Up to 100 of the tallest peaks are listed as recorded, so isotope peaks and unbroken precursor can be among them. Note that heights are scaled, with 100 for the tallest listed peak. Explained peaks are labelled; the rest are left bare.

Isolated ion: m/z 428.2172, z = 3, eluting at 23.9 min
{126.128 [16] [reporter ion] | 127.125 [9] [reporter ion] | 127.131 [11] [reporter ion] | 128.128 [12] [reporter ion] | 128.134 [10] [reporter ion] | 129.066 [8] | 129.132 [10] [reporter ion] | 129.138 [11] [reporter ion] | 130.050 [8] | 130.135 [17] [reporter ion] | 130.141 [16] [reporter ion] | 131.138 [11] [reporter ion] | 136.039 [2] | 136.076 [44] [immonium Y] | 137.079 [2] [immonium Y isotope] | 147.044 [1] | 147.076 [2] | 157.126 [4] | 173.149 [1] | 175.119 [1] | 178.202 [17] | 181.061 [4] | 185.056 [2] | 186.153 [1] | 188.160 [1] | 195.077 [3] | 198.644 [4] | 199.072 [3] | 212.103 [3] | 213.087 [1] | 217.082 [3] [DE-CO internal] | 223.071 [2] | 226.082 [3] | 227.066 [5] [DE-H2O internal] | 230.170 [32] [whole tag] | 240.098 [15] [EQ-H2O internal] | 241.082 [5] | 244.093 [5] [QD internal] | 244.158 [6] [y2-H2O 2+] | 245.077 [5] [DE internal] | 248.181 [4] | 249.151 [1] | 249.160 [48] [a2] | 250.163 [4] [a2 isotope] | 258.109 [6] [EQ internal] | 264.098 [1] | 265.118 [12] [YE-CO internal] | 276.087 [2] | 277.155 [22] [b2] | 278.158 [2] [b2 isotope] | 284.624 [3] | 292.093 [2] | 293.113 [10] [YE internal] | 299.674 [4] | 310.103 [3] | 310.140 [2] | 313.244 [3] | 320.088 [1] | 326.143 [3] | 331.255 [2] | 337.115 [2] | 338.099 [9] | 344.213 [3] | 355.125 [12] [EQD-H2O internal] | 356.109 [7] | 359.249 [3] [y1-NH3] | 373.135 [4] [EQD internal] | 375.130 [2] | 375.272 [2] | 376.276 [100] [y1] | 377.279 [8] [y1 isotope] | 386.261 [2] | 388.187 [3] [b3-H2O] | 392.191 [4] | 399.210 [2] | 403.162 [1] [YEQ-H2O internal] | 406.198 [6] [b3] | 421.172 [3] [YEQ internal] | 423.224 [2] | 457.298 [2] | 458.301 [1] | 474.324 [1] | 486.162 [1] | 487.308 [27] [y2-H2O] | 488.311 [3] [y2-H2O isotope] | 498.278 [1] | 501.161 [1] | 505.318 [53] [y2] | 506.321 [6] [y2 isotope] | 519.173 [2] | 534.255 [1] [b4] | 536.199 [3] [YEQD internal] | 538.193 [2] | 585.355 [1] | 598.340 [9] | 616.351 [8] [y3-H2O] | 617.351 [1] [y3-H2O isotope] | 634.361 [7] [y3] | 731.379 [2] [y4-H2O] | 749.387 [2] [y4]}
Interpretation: IYEQDEEK[TMT6plex]
Confidence: 99%
Modifications: a TMT 6/10/11-plex tag on K8 | Formula: C53[13C]4H88N11[15N]O21 | Calculated monoisotopic mass: 1281.6292 Da | Precursor mass error: +0.5 ppm | Bonds covered: 6 of 7 | Measured neutral mass: 1281.630 Da | Order taken from the database: I1-Y2

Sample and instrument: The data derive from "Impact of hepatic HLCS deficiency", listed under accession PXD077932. Organism of origin: Mus musculus. Sample details: run type: fraction series; material: liver; genotype: Hlcs floxed; time: 24 h fasted; tmt mix: eGFP-injected control and iCre-injected Hlcs liver knockout; fraction: 17. Protease for the digest: trypsin. Data were collected with HCD fragmentation on Orbitrap Fusion Lumos.